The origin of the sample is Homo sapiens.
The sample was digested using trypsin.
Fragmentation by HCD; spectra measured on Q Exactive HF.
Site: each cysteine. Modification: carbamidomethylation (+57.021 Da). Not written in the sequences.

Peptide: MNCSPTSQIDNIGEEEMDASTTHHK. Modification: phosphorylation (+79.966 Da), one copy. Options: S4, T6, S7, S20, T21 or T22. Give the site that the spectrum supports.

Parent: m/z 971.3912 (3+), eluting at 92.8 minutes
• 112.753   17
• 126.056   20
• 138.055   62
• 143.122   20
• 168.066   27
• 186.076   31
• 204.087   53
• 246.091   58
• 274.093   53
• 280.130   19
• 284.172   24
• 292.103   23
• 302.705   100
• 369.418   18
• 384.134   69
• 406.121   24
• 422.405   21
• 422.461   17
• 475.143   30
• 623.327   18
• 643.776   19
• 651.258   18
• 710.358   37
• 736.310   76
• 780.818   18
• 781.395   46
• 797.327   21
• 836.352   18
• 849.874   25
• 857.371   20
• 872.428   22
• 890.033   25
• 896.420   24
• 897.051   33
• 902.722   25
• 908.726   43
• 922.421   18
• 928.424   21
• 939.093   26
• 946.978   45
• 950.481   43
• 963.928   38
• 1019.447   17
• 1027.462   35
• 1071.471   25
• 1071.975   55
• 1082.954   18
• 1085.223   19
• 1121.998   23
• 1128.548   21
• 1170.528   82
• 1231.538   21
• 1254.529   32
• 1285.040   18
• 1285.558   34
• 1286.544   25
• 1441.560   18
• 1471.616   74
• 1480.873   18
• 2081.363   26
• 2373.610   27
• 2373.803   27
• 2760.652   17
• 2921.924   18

Agreement with y20++ at 1121.998 and y21++ at 1170.528 is found for S4 but not for T6. Supporting ion data: y19++ at 1071.471, y20++ at 1121.998 and y21++ at 1170.528. Fit: S4, not S7. Ion evidence (y13++ at 736.310, y21++ at 1170.528 and y13 at 1471.616) fits S4, not S20. S4 is the modified position, so the peptide reads MNCS[+79.9663]PTSQIDNIGEEEMDASTTHHK.

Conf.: confident
Peak assignments: 284.17 (y2); 623.33 (y5); 710.36 (y6); 781.40 (y7); 896.42 (y8); 1027.46 (y9); 1285.56 (y11); 1471.62 (y13); 736.31 (y13++); 849.87 (y15++); 963.93 (y17++); 1071.47 (y19++); 1122.00 (y20++); 1170.53 (y21++); 836.35 (y22+++); 246.09 (b2); 406.12 (b3); 1441.56 (b12); 1019.45 (y18-NH3++); 1285.04 (y23-H3PO4++); 475.14 (b4-H3PO4); 1071.98 (y19++ isotope)